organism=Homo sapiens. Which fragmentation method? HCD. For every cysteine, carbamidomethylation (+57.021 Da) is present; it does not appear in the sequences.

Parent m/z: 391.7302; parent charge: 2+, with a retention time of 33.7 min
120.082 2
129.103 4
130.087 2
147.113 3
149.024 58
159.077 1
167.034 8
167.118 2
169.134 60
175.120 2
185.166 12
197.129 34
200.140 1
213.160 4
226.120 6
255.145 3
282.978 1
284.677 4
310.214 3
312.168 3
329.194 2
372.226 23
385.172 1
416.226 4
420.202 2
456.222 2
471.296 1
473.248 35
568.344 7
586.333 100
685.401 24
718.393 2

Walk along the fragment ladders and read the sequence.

The precursor, m/z 391.7302 with charge state 2+, has neutral mass 781.446 Da.

y-ion series, C-terminus onward, starting at 19.018 (water plus a proton):
y1 175.120: +156.102 = R
y3 329.194: +154.074 = perhaps G + P (order unknown)
y4 416.226: +87.032 = S
y5 473.248: +57.022 = G
y6 586.333: +113.085 = L/I
y7 685.401: +99.068 = V
Intact peptide (MH+) less the final y ion: 97.05 = P

b ions: N-terminus first, starting mass one proton (1.007):
b2 197.129: +196.122 = perhaps P + V (order unknown)
b3 310.214: +113.085 = L/I

These singly charged ions give only part of the sequence: PVLGS<gap 154.074>R. L = Leu or Ile.

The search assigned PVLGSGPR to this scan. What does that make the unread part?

154.074: GP, 154.074 by calculation
Its calculated mass is 781.445 Da, and the precursor gives 781.446.

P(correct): 99%
Matched peaks: 169.134: a2, 175.120: y1, 185.166: VL-28 internal, 197.129: b2, 213.160: VL internal, 255.145: y2-17, 310.214: b3, 312.168: y3-17, 329.194: y3, 416.226: y4, 456.222: y5-17, 473.248: y5, 586.333: y6, 685.401: y7